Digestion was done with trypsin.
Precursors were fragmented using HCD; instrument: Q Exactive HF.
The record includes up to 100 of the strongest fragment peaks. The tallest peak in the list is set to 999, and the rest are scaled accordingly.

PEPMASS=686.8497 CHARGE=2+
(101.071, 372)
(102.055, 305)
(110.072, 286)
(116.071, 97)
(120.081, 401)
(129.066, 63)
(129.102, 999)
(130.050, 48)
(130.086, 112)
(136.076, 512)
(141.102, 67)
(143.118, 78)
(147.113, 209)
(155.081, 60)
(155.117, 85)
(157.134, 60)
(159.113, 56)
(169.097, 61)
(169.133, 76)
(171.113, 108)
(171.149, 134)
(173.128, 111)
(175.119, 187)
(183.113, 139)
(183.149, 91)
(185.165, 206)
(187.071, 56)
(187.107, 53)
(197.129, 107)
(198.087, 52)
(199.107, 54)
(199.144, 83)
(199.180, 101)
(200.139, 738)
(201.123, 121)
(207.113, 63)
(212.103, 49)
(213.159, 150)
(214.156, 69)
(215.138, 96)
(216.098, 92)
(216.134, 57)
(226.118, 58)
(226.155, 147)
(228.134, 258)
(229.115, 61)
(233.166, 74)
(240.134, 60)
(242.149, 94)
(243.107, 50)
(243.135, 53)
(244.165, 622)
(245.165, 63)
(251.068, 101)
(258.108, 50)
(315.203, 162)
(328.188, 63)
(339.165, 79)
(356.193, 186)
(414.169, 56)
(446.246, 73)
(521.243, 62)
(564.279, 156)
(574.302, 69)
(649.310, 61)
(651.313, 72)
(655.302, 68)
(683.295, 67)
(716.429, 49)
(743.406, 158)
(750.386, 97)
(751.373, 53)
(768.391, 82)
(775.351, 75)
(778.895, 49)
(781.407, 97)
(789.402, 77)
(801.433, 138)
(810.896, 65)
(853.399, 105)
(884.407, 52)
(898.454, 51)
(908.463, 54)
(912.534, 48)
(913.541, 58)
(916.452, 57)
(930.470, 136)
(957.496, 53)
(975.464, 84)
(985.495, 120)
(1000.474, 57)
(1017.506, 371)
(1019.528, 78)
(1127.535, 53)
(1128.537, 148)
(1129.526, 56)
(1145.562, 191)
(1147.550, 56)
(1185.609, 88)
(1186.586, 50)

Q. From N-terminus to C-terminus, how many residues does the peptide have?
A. The peptide has 12 residues.

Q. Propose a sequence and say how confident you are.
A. NLQSELNQMAPK, 0.99

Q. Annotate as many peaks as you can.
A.
- immonium Q, 101.071
- immonium E, 102.055
- y1-H2O, 129.102
- y1-NH3, 130.086
- y1, 147.113
- a2, 200.139
- y2-H2O, 226.155
- b2, 228.134
- y2, 244.165
- y3, 315.203
- b3-NH3, 339.165
- b3, 356.193
- y4, 446.246
- y10-H2O++, 564.279
- y5, 574.302
- y7, 801.433
- y8, 930.470
- y9-NH3, 1000.474
- y9, 1017.506
- y10-NH3, 1128.537
- b10, 1129.526
- y10, 1145.562

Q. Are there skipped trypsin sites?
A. Zero.

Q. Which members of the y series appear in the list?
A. y1, y2, y3, y4, y5, y7, y8, y9 and y10.

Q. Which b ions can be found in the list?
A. b2, b3 and b10.